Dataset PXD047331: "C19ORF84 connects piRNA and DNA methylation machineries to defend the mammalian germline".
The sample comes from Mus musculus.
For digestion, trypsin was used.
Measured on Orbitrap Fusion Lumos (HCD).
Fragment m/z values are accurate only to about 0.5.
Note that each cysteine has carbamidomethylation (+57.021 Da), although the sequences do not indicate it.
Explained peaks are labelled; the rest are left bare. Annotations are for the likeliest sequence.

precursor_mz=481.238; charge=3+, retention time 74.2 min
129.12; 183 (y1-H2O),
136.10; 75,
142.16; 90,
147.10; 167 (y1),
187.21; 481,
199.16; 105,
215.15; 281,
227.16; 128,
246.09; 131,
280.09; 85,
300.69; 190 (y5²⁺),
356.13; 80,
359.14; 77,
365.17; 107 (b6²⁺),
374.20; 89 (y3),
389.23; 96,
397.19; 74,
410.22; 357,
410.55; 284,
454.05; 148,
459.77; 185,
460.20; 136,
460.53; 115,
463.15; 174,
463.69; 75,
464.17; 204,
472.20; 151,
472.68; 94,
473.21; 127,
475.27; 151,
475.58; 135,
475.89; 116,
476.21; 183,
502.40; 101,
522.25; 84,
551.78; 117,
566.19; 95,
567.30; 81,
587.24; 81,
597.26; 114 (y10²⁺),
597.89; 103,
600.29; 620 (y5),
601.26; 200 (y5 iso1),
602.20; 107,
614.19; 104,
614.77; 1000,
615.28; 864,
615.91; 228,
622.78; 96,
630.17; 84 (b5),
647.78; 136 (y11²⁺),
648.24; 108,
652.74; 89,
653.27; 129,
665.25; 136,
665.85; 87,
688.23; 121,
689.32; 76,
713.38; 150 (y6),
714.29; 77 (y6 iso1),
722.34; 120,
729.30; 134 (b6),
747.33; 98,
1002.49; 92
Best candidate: M[Oxidation]TEDHVLPELNK (confidence 99%)
Mods: oxidation on M1; Chemical formula: C61H100N16O22S; Calculated monoisotopic mass: 1440.6919 Da; Backbone bonds with an ion: 7 of 11; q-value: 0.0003; Organism: Mus musculus; Observed mass: 1440.692 Da; Residues the ladder does not order: E3-H5, P8-E9, L10-N11